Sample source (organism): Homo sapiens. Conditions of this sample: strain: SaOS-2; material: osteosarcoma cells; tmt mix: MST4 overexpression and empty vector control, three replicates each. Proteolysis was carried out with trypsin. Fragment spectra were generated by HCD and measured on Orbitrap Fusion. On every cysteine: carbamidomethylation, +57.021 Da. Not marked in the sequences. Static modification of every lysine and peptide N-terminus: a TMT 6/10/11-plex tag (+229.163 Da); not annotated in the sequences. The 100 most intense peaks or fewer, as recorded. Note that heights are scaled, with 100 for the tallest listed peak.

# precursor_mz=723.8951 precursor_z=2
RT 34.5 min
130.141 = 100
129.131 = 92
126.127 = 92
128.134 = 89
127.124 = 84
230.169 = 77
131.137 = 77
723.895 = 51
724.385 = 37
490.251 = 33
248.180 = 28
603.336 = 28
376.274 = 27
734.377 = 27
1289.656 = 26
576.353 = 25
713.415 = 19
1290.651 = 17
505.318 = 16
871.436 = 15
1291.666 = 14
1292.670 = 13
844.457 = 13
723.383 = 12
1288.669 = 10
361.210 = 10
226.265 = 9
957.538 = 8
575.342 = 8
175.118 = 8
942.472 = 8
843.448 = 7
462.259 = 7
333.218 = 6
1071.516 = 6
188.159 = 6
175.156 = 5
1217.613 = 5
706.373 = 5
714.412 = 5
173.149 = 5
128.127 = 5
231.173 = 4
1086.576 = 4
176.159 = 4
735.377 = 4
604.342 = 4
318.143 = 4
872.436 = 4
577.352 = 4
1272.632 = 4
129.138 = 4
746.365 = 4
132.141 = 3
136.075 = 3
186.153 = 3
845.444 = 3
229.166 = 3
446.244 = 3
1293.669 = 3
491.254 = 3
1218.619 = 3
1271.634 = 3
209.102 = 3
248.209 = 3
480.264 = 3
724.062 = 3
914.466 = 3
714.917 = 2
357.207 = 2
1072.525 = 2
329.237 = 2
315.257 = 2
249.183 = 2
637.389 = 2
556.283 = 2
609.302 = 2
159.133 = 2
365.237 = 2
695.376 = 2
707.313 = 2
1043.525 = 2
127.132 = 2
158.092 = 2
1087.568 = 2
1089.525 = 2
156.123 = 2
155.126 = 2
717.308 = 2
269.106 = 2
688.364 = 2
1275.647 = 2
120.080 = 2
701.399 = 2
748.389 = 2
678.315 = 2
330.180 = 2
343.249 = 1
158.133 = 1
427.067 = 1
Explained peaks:
376.274,y1
505.318,y2
576.353,y3
713.415,y4
357.207,y4(2+)
844.457,y5
957.538,y6
1086.576,y7
361.210,b1
490.251,b2
603.336,b3
734.377,b4
871.436,b5
942.472,b6
1071.516,b7
333.218,a1
462.259,a2
575.342,a3
1043.525,a7
723.895,prec(2+)
209.102,internal HA
269.106,internal MH
230.169,tag ion
126.127,reporter
127.124,reporter
127.132,reporter
128.127,reporter
128.134,reporter
129.131,reporter
129.138,reporter
130.141,reporter
131.137,reporter
132.141,reporter isotope
231.173,tag ion isotope
491.254,b2 isotope
577.352,y3 isotope
604.342,b3 isotope
714.412,y4 isotope
735.377,b4 isotope
872.436,b5 isotope
1072.525,b7 isotope
Putative peptide: MELMHAEK
Conf.: firm
Theoretical neutral mass: 1445.7776 Da
Bond coverage: 7 of 7
Protein: U3 small nucleolar RNA-associated protein 6 homolog (UTP6, Q9NYH9)
Protein positions: 185-192
Species: Homo sapiens
Order taken from the database: none